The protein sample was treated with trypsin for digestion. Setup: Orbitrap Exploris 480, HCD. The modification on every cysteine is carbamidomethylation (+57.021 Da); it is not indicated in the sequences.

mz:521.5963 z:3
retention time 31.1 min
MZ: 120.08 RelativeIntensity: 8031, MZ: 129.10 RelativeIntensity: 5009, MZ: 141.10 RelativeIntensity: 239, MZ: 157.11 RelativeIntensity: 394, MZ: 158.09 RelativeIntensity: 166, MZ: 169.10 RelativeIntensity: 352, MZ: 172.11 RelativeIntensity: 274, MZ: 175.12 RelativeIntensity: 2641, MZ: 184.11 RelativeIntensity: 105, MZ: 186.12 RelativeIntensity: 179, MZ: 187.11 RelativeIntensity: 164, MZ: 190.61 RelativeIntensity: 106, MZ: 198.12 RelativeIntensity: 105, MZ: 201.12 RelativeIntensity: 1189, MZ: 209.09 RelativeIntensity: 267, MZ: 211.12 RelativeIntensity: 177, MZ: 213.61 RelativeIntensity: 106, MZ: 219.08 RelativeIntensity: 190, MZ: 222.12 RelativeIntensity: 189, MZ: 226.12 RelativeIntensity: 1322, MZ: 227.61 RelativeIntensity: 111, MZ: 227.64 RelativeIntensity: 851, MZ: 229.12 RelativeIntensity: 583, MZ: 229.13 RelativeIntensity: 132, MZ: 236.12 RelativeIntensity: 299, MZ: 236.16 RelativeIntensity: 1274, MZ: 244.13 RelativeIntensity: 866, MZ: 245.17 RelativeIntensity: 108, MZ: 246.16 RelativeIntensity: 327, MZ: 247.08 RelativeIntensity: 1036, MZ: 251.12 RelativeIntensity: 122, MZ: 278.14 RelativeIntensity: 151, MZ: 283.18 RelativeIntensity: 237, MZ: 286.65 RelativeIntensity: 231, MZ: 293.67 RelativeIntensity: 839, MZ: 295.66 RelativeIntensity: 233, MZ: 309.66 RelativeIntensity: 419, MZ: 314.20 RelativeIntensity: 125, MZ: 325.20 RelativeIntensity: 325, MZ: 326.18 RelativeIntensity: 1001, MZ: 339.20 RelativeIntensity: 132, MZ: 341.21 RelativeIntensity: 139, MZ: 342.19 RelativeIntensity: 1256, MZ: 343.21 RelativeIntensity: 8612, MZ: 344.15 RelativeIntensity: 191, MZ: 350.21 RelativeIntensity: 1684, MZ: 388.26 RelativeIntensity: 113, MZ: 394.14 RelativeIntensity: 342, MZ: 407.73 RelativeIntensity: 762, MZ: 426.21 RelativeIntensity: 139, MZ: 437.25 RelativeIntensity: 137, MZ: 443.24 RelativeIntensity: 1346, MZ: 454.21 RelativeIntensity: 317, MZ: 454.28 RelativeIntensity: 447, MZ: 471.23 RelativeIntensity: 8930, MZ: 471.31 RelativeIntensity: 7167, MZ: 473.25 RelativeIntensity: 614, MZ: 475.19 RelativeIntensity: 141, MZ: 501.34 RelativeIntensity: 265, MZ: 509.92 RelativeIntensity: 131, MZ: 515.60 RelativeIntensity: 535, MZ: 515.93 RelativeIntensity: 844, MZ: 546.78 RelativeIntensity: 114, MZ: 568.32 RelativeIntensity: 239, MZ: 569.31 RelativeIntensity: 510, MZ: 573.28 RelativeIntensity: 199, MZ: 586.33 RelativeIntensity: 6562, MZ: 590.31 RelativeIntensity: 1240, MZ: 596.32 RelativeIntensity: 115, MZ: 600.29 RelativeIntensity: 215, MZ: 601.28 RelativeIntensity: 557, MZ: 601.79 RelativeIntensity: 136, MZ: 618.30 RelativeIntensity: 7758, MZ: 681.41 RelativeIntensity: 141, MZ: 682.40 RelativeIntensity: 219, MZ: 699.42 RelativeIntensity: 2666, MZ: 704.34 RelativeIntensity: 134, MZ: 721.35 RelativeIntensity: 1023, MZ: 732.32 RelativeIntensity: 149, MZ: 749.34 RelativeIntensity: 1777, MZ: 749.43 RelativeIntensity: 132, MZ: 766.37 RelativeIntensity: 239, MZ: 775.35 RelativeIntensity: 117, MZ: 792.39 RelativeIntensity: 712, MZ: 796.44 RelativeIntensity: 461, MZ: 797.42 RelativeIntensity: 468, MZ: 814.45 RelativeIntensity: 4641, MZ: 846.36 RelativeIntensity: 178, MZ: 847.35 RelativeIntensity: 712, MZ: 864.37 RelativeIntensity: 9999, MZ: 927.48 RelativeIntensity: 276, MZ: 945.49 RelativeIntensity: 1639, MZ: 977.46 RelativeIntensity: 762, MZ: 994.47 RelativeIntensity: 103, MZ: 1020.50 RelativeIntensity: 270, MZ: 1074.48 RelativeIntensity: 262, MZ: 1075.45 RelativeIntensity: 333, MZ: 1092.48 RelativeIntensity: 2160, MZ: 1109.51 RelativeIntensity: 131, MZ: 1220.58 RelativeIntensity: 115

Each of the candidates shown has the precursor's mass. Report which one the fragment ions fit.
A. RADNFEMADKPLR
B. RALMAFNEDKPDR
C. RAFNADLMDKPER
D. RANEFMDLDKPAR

The peptide is RANEFMDLDKPAR (D). b and y ions matched: 4 for A, 1 for B, 1 for C and 25 for D.

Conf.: 99%
Explained peaks:
y1	175.12
y2	246.16
y3	343.21
y3++	172.11
y4	471.31
y4++	236.16
y5	586.33
y5++	293.67
y6	699.42
y6++	350.21
y7	814.45
y7++	407.73
y8	945.49
y8++	473.25
y9++	546.78
b3	342.19
b4	471.23
b4++	236.12
b5	618.30
b5++	309.66
b6	749.34
b7	864.37
b8	977.46
b9	1092.48
b10	1220.58
y1-H2O	157.11
y1-NH3	158.09
y2-NH3	229.13
y3-H2O	325.20
y3-NH3	326.18
y4-NH3	454.28
y4-NH3++	227.64
y5-H2O	568.32
y5-NH3	569.31
y6-H2O	681.41
y6-NH3	682.40
y6-H2O++	341.21
y7-H2O	796.44
y7-NH3	797.42
y8-H2O	927.48
b2-NH3	211.12
b4-NH3	454.21
b4-NH3++	227.61
b5-H2O	600.29
b5-NH3	601.28
b6-NH3	732.32
b7-H2O	846.36
b7-NH3	847.35
b9-H2O	1074.48
b9-NH3	1075.45
b10-H2O++	601.79
a3	314.20
a4	443.24
a5	590.31
a6	721.35
precursor-H2O+++	515.60
precursor-NH3+++	515.93
PA-CO internal	141.10
PA internal	169.10
DL-CO internal	201.12
MD-CO internal	219.08
DL internal	229.12
DK internal	244.13
MD internal	247.08
DLD internal	344.15
FMD internal	394.14
MDLD internal	475.19
Imm-F	120.08